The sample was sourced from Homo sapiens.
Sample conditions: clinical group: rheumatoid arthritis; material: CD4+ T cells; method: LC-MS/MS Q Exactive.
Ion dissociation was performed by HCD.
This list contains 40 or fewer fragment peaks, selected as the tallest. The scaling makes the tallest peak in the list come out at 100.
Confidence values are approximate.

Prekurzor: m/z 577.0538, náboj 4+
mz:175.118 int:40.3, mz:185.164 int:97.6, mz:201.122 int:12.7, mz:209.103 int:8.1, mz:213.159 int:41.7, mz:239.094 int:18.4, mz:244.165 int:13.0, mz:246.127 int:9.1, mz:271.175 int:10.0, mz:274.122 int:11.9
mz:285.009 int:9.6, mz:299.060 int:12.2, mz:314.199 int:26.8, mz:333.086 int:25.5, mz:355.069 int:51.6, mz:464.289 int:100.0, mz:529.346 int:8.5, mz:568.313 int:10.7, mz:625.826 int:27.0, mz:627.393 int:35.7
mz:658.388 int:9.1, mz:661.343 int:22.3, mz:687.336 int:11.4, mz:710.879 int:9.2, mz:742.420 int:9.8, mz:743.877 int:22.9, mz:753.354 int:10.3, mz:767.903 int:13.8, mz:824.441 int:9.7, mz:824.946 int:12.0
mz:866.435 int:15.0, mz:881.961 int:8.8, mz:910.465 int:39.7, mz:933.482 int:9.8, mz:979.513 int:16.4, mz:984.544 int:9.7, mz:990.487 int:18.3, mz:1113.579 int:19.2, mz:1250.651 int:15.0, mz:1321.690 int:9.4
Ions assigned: {"a2": 185.164, "internal AH": 209.103, "b2": 213.159, "y2": 244.165, "internal LC[Carbamidomethyl]-CO": 246.127, "internal LC[Carbamidomethyl]": 274.122, "y5++": 314.199, "internal C[Carbamidomethyl]GD": 333.086, "y10++": 625.826, "y5": 627.393, "y12++": 710.879, "y6": 742.420, "y13++": 767.903, "y14++": 824.441, "y14++ M+1": 824.946, "y15++": 881.961, "y16++": 910.465, "y8": 984.544, "y17++": 990.487, "y9": 1113.579, "y10": 1250.651, "y11": 1321.690}
Match: LVLC[Carbamidomethyl]GDLNVAHEEIDLRNPK 0.99
Modified residues: carbamidomethylation on C4
Molecular formula: C99H165N29O32S
Backbone bonds with an ion: 14 of 19
Protein match: DNA repair nuclease/redox regulator APEX1 (APEX1, P27695)
Measured neutral mass: 2304.186 Da